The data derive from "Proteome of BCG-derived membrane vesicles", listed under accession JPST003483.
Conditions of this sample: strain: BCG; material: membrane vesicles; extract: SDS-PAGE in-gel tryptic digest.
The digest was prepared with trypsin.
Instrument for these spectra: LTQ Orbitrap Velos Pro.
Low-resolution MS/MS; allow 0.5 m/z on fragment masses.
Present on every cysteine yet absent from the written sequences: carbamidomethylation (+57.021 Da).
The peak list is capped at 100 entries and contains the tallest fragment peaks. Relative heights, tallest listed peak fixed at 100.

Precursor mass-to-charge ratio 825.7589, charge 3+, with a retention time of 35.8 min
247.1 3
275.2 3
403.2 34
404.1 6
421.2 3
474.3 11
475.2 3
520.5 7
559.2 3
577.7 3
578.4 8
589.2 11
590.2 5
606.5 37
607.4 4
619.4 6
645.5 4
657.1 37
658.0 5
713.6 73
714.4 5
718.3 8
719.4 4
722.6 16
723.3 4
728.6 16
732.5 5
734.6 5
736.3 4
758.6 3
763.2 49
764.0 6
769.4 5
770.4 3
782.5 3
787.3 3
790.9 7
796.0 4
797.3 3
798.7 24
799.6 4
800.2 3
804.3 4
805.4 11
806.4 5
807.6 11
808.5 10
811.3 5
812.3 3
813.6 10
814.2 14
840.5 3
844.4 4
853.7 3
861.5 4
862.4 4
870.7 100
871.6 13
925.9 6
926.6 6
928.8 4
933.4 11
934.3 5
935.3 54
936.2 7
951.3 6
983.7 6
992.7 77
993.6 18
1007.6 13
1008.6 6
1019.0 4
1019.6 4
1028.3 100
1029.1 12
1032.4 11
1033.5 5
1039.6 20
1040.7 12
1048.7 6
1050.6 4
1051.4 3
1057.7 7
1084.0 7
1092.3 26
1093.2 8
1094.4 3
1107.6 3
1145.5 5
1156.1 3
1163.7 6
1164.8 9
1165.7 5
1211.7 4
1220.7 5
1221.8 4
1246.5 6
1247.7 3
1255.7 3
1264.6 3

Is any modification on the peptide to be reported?
No reportable modification.

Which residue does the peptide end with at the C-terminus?
K, that is, lysine.

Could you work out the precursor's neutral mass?
2474.255 Da, where the mass equals 3 times (m/z − 1.00728).

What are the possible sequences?
EYQADESGAVLTGDPLALASALRK
Confidence in the match: very strong

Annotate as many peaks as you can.
y(6)+ (645.5), y(10)+ (1039.6), y(12)+ (1211.7), y(12)++ (606.5), y(13)++ (657.1), y(14)++ (713.6), y(15)++ (763.2), y(16)++ (798.7), y(18)++ (870.7), y(19)++ (935.3), y(20)++ (992.7), y(21)++ (1028.3), y(22)++ (1092.3), y(22)+++ (728.6), b(3)+ (421.2), b(6)+ (736.3), b(9)+ (951.3), b(12)+ (1264.6), b(3)-H2O+ (403.2), b(4)-H2O+ (474.3), b(5)-H2O+ (589.2), b(6)-H2O+ (718.3), b(7)-H2O+ (805.4), b(9)-H2O+ (933.4), b(10)-H2O+ (1032.4), y(23)-H2O++ or b(23)++ (1164.8), b(6)-H2O+ M+1 (719.4), b(7)-H2O+ M+1 (806.4), y(10)+ M+1 (1040.7)

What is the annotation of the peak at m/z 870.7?
At m/z 870.7 the ion is y(18)++, which denotes the last 18 residues (SGAVLTGDPLALASALRK), charge 2+.

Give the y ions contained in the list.
y6, y10, y12, y13, y14, y15, y16, y18, y19, y20, y21 and y22.